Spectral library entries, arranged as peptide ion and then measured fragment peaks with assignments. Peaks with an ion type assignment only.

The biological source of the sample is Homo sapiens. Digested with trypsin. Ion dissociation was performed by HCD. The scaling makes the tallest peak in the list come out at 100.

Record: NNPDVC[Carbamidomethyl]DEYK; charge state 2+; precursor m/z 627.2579
129.102: 13 = y1-H2O / 201.099: 18 = a2 / 212.067: 39 = b2-NH3 / 229.093: 29 = b2 / 309.121: 11 = b3-NH3 /
310.176: 13 = y2 / 513.218: 49 = y8²⁺ / 554.241: 9 = y4 / 587.213: 8 = int(PDVC[Carbamidomethyl]D) / 618.743: 8 = precursor-NH3²⁺ /
714.273: 29 = y5 / 813.343: 21 = y6 / 928.367: 21 = y7 / 1025.428: 100 = y8
Confidence in the match: 0.99

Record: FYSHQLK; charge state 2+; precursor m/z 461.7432
101.072: 9 = imm(Q) / 110.072: 66 = imm(H) / 120.081: 100 = imm(F) / 129.103: 86 = y1-H2O / 130.087: 18 = y1-NH3 /
136.076: 50 = imm(Y) / 147.113: 30 = y1 / 260.198: 7 = y2 / 283.146: 43 = a2 / 311.140: 6 = b2 /
332.145: 50 = b5²⁺ / 353.158: 21 = int(SHQ) / 388.211: 8 = y6²⁺ / 388.257: 6 = y3 / 453.235: 10 = precursor-NH3²⁺ /
466.241: 9 = int(SHQL) / 525.319: 9 = y4 / 612.348: 52 = y5 / 775.410: 22 = y6
Confidence in the match: 0.99

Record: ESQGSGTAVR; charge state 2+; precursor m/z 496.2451
101.072: 28 = imm(Q) / 102.056: 10 = a1 / 112.087: 7 = imm(R-NH3) / 158.093: 8 = y1-NH3 / 175.119: 50 = y1 /
189.087: 6 = a2 / 199.072: 16 = b2-H2O / 274.187: 11 = y2 / 327.131: 15 = b3-H2O / 345.225: 18 = y3 /
379.201: 29 = y8-H2O²⁺ / 446.271: 10 = y4 / 503.295: 44 = y5 / 590.326: 34 = y6 / 647.348: 100 = y7 /
758.381: 13 = y8-NH3 / 775.404: 16 = y8
Confidence in the match: 0.99

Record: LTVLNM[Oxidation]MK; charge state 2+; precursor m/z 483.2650
104.053: 9 = imm(M) / 129.102: 48 = y1-H2O / 130.086: 20 = y1-NH3 / 147.113: 29 = y1 / 187.144: 84 = a2 /
197.129: 35 = b2-H2O / 215.139: 43 = b2 / 278.153: 11 = y2 / 296.196: 23 = b3-H2O / 361.190: 10 = y3-CH4SO /
375.169: 10 = int(LNM[Oxidation]) / 425.191: 10 = y3 / 539.230: 51 = y4 / 652.319: 100 = y5 / 687.388: 64 = y6-CH4SO /
751.383: 97 = y6 / 852.434: 53 = y7
Confidence in the match: 0.85
Other candidates: LTVLNMM[Oxidation]K	0.05